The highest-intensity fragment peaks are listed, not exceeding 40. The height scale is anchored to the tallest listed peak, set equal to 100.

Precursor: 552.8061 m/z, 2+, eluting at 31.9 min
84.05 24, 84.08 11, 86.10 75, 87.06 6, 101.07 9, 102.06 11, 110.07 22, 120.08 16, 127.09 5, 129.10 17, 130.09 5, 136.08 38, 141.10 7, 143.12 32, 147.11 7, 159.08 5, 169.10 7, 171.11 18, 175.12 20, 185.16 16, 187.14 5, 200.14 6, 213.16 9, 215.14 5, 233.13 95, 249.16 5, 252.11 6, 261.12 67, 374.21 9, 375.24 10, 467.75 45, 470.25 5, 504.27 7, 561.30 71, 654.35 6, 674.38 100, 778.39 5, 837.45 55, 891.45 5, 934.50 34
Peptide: not identified
Observed mass: 1103.598 Da

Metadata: Proteolytic enzyme: trypsin. Spectra were acquired by HCD fragmentation; the instrument was Q Exactive HF.